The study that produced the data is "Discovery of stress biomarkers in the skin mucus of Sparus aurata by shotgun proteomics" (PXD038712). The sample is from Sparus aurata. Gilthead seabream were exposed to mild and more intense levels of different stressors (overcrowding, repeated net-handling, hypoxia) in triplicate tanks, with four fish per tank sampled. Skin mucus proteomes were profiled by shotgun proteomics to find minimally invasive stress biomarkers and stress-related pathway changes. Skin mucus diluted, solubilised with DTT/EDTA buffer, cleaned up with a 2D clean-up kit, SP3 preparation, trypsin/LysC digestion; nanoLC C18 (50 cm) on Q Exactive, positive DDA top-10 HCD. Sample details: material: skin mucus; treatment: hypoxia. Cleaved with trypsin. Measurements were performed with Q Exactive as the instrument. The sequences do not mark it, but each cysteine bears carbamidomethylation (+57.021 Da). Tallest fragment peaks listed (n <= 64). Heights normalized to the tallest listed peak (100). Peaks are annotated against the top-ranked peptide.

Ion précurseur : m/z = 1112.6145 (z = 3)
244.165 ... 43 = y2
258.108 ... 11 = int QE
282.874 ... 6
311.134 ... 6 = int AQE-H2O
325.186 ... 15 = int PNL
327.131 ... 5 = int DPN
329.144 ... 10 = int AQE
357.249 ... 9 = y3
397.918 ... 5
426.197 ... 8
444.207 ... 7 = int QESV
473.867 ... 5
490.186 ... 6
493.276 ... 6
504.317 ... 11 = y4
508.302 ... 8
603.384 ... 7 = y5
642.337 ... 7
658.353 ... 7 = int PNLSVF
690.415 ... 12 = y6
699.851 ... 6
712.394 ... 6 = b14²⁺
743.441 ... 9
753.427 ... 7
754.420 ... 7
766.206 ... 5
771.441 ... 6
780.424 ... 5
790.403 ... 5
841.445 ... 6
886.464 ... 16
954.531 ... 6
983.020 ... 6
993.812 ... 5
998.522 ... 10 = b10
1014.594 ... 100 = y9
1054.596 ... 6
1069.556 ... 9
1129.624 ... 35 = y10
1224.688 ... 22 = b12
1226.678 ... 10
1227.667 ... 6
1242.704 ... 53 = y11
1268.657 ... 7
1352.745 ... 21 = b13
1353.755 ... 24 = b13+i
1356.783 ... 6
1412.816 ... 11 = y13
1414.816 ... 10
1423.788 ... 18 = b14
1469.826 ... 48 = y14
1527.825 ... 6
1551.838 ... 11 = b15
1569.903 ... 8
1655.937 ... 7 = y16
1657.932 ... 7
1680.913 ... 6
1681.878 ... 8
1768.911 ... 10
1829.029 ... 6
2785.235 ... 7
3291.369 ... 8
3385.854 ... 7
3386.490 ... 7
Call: GLIDGTN(deam)GLRLLQAQESVGGILDPNLSVFLPK [0.85]
Mods: deamidation on N7
Mass error: +2.4 ppm
Intensity explained: 65%
Protein match: Desmoplakin b (LOC115591463, A0A671W225)
Location: 2090-2121
Organism: Sparus aurata
Neutral mass: 3334.822 Da
Order not shown by the fragments: G1-R10, S17-V18, G20-I21, P24-L26, P31-K32